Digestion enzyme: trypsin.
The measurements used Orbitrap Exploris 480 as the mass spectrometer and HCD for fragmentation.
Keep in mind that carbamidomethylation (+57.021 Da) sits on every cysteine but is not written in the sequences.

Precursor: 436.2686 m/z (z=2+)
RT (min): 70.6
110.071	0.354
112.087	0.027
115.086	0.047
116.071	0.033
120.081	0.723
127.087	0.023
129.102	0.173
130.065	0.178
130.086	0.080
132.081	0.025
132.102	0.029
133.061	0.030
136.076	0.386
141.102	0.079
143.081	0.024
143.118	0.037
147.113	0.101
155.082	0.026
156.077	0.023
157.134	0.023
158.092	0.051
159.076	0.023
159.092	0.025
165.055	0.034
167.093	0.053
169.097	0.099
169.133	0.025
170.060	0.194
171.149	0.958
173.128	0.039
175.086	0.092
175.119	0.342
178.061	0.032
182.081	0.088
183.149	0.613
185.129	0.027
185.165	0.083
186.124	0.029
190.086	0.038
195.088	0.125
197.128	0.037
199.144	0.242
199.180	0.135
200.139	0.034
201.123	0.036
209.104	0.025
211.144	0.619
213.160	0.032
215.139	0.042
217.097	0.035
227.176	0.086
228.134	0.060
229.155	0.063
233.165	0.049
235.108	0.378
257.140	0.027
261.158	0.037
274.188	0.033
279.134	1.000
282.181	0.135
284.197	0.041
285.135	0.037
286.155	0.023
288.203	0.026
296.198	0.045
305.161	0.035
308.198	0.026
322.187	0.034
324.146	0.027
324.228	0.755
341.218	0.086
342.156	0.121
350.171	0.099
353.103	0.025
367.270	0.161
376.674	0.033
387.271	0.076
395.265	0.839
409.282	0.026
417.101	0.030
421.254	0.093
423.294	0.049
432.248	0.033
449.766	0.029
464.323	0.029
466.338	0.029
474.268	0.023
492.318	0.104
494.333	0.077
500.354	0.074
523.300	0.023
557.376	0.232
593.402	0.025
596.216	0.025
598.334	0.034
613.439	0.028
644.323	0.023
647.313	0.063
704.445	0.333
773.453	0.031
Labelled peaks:
- y1, 182.08
- y2, 279.13
- y3, 350.17
- b2, 199.14
- b3, 296.20
- b4, 409.28
- b6, 593.40
- a2, 171.15
- internal LAP, 282.18
- internal PIL, 324.23
- internal PILA, 395.27
- internal VPIL, 423.29
- internal PILAP, 492.32
- imm. Y, 136.08
Best hit: VVPILAPY
Probability correct: 98%
Modified residues: none | Formula: C44H70N8O10 | Monoisotopic mass: 870.5215 Da | Error: +1.3 ppm | Cleavages seen: 6 of 7 | Measured neutral mass: 870.523 Da | Specificity: one end was not made by the enzyme | Stretches of unproven order: none